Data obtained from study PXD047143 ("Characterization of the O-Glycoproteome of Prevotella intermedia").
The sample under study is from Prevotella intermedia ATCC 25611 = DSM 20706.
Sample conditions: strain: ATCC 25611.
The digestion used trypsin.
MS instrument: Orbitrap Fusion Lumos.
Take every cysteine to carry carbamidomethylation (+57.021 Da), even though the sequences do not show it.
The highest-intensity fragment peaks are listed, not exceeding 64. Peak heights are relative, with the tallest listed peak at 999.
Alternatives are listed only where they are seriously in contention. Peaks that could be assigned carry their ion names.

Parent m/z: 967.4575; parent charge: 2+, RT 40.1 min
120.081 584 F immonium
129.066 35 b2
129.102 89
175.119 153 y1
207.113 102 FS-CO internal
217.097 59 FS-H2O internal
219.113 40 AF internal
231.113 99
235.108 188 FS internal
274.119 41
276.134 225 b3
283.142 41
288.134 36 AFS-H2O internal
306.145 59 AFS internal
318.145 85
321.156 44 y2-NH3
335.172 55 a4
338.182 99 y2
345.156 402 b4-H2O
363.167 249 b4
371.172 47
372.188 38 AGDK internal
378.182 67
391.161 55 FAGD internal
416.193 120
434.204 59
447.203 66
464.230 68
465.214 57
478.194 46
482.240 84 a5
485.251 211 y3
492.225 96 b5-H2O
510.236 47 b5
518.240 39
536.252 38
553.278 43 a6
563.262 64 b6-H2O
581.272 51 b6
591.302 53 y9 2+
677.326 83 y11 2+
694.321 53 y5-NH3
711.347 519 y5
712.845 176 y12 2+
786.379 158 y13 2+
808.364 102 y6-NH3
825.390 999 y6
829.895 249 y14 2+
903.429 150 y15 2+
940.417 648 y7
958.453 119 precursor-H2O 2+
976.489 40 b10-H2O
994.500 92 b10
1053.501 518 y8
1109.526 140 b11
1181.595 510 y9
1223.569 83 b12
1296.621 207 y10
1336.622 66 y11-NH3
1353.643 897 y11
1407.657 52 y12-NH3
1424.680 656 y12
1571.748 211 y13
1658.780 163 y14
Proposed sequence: GAFSFAGDKIDNPEFYR
Reliability: 99%
Elemental formula: C89H124N22O27 | Calculated mass: 1932.9006 Da | Mass error: -0.1 ppm | Cleavages seen: 14 of 16 | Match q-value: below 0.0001 | Order taken from the database: G1-A2, P13-E14